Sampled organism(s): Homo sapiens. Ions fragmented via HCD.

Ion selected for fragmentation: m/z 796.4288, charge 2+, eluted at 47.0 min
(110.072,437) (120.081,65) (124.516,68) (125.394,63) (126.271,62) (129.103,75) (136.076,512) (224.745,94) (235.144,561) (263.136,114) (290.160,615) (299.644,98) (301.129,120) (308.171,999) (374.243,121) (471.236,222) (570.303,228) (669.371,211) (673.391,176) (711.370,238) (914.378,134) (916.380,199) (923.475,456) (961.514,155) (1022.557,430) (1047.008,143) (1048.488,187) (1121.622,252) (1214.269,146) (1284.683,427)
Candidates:
#1 GLHYVVYSGLENIK, probability 99%
Chemical formula: C74H114N18O21
Calculated mass: 1590.8406 Da
Error: +1.5 ppm
Intensity explained: 81%
Protein's organism: Homo sapiens
Stretches of unproven order: G1-L2, Y7-S8, G9-E11, N12-K14
Ion assignments: 110.072: Imm-H; 129.103: y1-H2O; 136.076: Imm-Y; 235.144: int(YV-CO); 263.136: int(YV); 290.160: b3-H2O; 301.129: int(HY); 308.171: b3; 374.243: y3; 471.236: b4; 570.303: b5; 669.371: b6; 673.391: y6; 711.370: y12++; 923.475: y8; 1022.557: y9; 1121.622: y10; 1284.683: y11